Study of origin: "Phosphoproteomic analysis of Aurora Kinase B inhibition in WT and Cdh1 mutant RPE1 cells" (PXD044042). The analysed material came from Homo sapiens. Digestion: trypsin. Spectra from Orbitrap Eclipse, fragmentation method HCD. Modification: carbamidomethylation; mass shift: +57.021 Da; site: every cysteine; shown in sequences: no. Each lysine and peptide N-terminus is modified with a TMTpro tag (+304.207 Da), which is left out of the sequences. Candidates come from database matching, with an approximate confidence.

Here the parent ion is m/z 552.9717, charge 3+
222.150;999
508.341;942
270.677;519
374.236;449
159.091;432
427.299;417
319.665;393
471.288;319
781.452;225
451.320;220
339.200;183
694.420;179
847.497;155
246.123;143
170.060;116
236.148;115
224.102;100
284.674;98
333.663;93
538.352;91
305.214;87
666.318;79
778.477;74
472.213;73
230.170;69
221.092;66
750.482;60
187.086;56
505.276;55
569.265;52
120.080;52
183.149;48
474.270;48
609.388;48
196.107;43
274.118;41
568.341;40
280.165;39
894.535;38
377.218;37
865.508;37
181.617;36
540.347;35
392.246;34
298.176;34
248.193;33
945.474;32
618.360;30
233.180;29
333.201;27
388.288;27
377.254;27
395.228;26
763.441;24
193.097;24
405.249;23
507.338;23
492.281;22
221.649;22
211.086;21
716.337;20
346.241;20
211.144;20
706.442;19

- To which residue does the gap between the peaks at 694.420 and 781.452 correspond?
  The spacing of 87.032 matches serine (S), whose residue mass is 87.032.

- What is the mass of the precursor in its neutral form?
  Take the m/z, subtract 1.00728, multiply what remains by 3, and you get 1655.893 Da.

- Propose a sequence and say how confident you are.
  S(+79.97)PPPLSWGK - very high, 99%

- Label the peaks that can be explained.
  W immonium	159.091
internal PLS-H2O	280.165
internal PLS	298.176
cleaved tag	305.214
y3-NH3++	339.200
internal PPLS	395.228
internal PPPL	405.249
y1+	451.320
b2-H3PO4+	471.288
b1+	472.213
internal PPPLS	492.281
y2+	508.341
b3-H3PO4+	568.341
b2+	569.265
b3+	666.318
y3+	694.420
y4-H2O+	763.441
b5-H3PO4+	778.477
y4+	781.452
b6-H3PO4+	865.508
y5+	894.535
b6-H2O+	945.474

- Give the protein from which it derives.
  Protein TASOR (TASOR, Q9UK61), residues 1651 to 1659.

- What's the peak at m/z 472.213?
  At m/z 472.213: b1+, corresponding to the first residue (S), charge 1+.

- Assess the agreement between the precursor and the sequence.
  Theoretical m/z = 552.9717, thus error = 0.0 ppm.

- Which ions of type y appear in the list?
  y1, y2, y3, y4 and y5.